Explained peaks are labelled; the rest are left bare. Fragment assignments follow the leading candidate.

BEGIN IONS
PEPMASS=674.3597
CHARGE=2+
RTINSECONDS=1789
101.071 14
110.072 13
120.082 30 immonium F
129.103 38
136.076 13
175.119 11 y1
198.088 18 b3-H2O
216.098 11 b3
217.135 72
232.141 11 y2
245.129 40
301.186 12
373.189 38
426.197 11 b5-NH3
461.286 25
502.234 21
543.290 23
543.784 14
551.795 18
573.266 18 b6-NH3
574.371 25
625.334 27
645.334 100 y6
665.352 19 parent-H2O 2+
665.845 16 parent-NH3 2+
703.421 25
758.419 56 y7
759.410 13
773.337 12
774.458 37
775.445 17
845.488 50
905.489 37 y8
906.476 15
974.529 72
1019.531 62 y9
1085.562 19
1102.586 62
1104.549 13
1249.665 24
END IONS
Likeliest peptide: ASGLNFIGNIEGR (confident, 99%)
Molecular formula: C58H94N18O19
Calculated monoisotopic mass: 1346.6943 Da
Precursor mass error: +7.8 ppm
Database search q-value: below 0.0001
Protein match: Phosphate acyltransferase (plsX, A0A8S0X0R7)
Residues whose order the peaks leave open: A1-G3, G8-E11

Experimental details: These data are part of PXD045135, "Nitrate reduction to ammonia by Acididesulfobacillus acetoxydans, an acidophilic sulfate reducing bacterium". Taxonomy: Acididesulfobacillus acetoxydans. Sample details: strain: DSM 29876; material: cells; medium: anoxic basal medium with glycerol and yeast extract; time: mid-exponential phase; treatment: nitrate as electron acceptor (20 mM nitrate). Digestion was done with trypsin. MS/MS on Orbitrap Exploris 480, fragmentation by HCD.